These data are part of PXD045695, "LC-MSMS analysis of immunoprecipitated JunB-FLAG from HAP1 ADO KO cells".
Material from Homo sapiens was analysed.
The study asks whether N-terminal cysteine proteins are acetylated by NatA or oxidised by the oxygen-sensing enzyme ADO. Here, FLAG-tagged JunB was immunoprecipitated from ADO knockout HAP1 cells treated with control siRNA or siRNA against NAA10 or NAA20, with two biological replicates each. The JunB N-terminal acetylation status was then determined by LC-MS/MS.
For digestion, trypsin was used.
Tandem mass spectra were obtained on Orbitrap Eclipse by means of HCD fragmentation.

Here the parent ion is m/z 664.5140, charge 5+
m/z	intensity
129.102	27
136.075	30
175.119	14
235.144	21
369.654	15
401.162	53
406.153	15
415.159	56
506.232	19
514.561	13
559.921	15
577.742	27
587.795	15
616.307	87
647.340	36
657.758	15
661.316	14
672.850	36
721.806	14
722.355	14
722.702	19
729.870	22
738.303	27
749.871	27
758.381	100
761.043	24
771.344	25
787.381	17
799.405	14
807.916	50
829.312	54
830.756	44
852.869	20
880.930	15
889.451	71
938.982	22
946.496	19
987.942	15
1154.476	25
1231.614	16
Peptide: (ac)-MHRDSC(cam)PLDC(cam)KVYVGNLGNNGNKTELER - 99%
PTMs: acetylation on the N-terminus, carbamidomethylation on C6 and carbamidomethylation on C10; Molecular formula: C136H220N44O47S3; Calculated monoisotopic mass: 3317.5340 Da; Error: -0.1 ppm; Source protein: Serine/arginine-rich splicing factor 3 (SRSF3, P84103); Location: 1-28; Precursor neutral mass: 3317.534 Da; Residues whose order the peaks leave open: M1-C6, P7-D9, G21-K23, T24-E27
What each peak is:
129.102	27	unassigned
136.075	30	imm Y
175.119	14	y1
235.144	21	unassigned
369.654	15	unassigned
401.162	53	unassigned
406.153	15	b6-H2O++
415.159	56	b6++
506.232	19	unassigned
514.561	13	b12+++
559.921	15	unassigned
577.742	27	b9++
587.795	15	y10++
616.307	87	y11++
647.340	36	y5
657.758	15	b10++
661.316	14	unassigned
672.850	36	y12++
721.806	14	b11++
722.355	14	unassigned
722.702	19	unassigned
729.870	22	y13++
738.303	27	unassigned
749.871	27	y14-NH3++
758.381	100	y14++
761.043	24	unassigned
771.344	25	b12++
787.381	17	unassigned
799.405	14	y15-NH3++
807.916	50	y15++
829.312	54	b6
830.756	44	y22+++
852.869	20	b13++
880.930	15	y16-NH3++
889.451	71	y16++
938.982	22	y17++
946.496	19	y8
987.942	15	b16++
1154.476	25	b9
1231.614	16	y11